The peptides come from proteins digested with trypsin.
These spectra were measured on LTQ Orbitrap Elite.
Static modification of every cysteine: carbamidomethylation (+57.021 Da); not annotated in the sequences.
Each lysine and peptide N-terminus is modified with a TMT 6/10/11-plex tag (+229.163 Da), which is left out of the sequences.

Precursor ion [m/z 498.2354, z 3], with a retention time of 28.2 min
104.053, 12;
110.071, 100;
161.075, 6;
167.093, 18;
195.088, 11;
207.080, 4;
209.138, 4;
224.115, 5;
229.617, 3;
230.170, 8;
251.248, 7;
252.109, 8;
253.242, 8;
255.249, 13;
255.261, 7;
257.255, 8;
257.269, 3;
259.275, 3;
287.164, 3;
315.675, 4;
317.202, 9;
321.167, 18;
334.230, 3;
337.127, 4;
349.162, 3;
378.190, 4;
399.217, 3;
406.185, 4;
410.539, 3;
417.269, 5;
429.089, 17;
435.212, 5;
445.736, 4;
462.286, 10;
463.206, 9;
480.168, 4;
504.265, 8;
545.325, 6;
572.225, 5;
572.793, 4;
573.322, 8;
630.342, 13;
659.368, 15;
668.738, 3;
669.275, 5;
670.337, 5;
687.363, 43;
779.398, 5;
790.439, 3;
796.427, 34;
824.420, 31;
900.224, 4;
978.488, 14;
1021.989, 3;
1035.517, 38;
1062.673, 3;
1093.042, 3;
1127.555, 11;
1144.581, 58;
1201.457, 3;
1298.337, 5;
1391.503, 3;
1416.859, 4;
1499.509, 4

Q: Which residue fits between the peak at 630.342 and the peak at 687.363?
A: The gap amounts to 57.021; the matching residue is glycine (G) at residue mass 57.021.

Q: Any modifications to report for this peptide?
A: No, nothing to report.

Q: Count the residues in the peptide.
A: The peptide is 14 residues long.

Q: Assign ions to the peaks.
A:
207.080	y2 +MG
572.225	y7
669.275	y8 +P
317.202	b1 +S
573.322	b3 +QQ
630.342	b4 +G
687.363	b5 +G
824.420	b6 +H
978.488	b8 +PG
1035.517	b9 +G
670.337	b5-17
417.269	a2
545.325	a3
659.368	a5
796.427	a6
167.093	internal GH-28
195.088	internal GH
252.109	internal GGH
349.162	internal GGHP
406.185	internal PGGHG
463.206	internal PGGHGG
104.053	imm. M
110.071	imm. H
230.170	cleaved tag

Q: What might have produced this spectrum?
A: SQQGGHPGGHGGMG, very high

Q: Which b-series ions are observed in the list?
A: b1, b3, b4, b5, b6, b8 and b9.

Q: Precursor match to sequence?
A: m/z calculated: 498.2353. Resulting error: +0.2 ppm.